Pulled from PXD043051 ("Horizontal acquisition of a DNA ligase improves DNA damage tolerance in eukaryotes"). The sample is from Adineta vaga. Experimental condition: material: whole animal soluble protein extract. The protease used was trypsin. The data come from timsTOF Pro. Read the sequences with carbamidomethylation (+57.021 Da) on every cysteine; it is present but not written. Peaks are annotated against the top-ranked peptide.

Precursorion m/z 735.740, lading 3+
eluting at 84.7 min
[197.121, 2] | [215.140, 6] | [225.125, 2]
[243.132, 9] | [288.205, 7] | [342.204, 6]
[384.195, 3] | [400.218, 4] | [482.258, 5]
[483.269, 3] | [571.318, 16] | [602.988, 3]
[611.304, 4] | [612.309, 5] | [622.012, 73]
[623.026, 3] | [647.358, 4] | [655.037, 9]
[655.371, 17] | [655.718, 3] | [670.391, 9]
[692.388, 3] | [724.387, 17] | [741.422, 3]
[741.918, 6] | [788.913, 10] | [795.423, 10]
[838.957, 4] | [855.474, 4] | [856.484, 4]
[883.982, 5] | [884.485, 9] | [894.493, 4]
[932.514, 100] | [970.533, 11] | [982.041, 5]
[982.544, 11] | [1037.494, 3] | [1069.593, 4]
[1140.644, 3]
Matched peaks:
288.21  y2 +IR
571.32  y5 +PAD
670.39  y6 +V
970.53  y9 +GDK
1069.59  y10 +V
1140.64  y11 +A
741.42  y14^2+ +VE(+14.02)V
855.47  y16^2+ +DI
883.98  y17^2+ +G
932.51  y18^2+ +P
622.01  y18^3+
982.04  y19^2+ +V
655.04  y19^3+
243.13  b2 +EL
342.20  b3 +V
611.30  b6 +PGD
724.39  b7 +I
225.13  b2-18
215.14  a2
400.22  int. VGDK
482.26  int. PGDIV
655.37  y19^3+ isotope
884.49  y17^2+ isotope
Rank 1: ELVPGDIVE(+14.02)VAVGDKVPADIR (very likely)
PTMs: methylation on E9; Molecular formula: C98H165N25O32; Theoretical neutral mass: 2204.2052 Da; Matched intensity: 80%; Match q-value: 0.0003; Order taken from the database: E1-L2, V8-V10, G13-K15, P17-D19, I20-R21